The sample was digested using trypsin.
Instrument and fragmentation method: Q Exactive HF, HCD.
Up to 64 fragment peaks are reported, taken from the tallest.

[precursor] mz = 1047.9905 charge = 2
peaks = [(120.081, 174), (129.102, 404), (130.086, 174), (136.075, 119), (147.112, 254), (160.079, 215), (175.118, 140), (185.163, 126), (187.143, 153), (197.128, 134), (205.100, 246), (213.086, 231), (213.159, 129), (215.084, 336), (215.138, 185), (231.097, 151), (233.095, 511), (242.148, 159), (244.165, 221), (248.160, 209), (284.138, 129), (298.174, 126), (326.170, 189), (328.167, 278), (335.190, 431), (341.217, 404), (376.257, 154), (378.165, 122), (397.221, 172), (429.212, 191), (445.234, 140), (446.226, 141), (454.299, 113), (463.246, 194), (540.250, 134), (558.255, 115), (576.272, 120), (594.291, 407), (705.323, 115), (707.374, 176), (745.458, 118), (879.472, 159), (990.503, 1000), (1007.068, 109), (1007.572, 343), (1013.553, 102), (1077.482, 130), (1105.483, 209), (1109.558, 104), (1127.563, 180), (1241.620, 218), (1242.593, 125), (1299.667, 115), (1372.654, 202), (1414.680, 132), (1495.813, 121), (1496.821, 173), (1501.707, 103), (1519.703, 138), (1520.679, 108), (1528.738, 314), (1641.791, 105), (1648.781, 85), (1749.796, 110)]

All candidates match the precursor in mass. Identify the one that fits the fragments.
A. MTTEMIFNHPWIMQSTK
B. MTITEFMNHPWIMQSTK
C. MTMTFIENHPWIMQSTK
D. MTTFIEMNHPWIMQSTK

B

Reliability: almost certain
Peak annotations:
- 990.503: y8+
- 233.095: b2+
- 335.190: y3+
- 594.291: y5+
- 129.102: y1-H2O+
- 215.084: b2-H2O+
- 328.167: b3-H2O+
- 147.112: y1+
- 205.100: a2+
- 213.086: internal-TE-H2O
- 1241.620: y10+
- 248.160: y2+
- 1105.483: b9+
- 1372.654: y11+
- 463.246: y4+
- 429.212: b4-H2O+
- 215.138: internal-TI
- 1127.563: y9+
- 707.374: y6+
- 130.086: y1-NH3+
- 120.081: immonium F
- 397.221: internal-PWI
- 187.143: internal-TI-CO
- 231.097: internal-TE
- 446.226: y4-NH3+
- 445.234: y4-H2O+
- 1519.703: y12+
- 197.128: internal-TI-H2O
- 1077.482: a9+
- 284.138: internal-PW
- 378.165: internal-TEF
- 576.272: b5+
- 558.255: b5-H2O+
- 705.323: b6-H2O+
- 1749.796: y14+
- 1109.558: y9-H2O+
- 1501.707: b12+
- 1648.781: y13+